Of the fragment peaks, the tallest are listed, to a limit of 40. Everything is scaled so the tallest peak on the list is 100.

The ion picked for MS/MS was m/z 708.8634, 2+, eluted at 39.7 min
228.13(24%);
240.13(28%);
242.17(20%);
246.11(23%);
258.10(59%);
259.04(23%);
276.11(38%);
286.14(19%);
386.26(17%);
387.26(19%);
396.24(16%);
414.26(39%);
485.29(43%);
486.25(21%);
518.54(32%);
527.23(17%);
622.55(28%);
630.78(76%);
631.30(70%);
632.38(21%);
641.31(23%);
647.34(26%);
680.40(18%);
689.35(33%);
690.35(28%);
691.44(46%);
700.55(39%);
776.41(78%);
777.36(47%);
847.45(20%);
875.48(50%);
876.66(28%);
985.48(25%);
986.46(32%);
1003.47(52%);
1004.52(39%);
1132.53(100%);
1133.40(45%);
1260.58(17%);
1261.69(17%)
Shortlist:
- GVKEQVEELEEK | near certain
PTMs: none | Chemical formula: C60H101N15O24 | Theoretical neutral mass: 1415.7144 Da | Mass error: -1.5 ppm | Intensity explained: 55% | Backbone bonds with an ion: 8 of 11 | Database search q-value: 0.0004 | Stretches of unproven order: E8-E10, E11-K12
Marked peaks:
228.13(24%) unknown;
240.13(28%) unknown;
242.17(20%) unknown;
246.11(23%) unknown;
258.10(59%) unknown;
259.04(23%) unknown;
276.11(38%) y2+;
286.14(19%) unknown;
386.26(17%) a4+;
387.26(19%) y3-H2O+;
396.24(16%) b4-H2O+;
414.26(39%) b4+;
485.29(43%) unknown;
486.25(21%) unknown;
518.54(32%) unknown;
527.23(17%) unknown;
622.55(28%) unknown;
630.78(76%) y10++;
631.30(70%) unknown;
632.38(21%) unknown;
641.31(23%) b6+;
647.34(26%) y5+;
680.40(18%) y11++;
689.35(33%) unknown;
690.35(28%) unknown;
691.44(46%) unknown;
700.55(39%) unknown;
776.41(78%) y6+;
777.36(47%) y6+ M+1;
847.45(20%) unknown;
875.48(50%) y7+;
876.66(28%) y7+ M+1;
985.48(25%) y8-H2O+;
986.46(32%) unknown;
1003.47(52%) y8+;
1004.52(39%) y8+ M+1;
1132.53(100%) y9+;
1133.40(45%) y9+ M+1;
1260.58(17%) y10+;
1261.69(17%) y10+ M+1

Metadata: The specimen is from Arabidopsis thaliana. Experimental condition: genotype: DCS6 overexpression (YFP tag); treatment: immunoprecipitation bait DCS6 (YFP tag). Digestion was done with trypsin. The spectra come from Orbitrap Fusion, and fragmentation was by HCD. Fragments were measured at unit resolution, so match them within 0.5 m/z.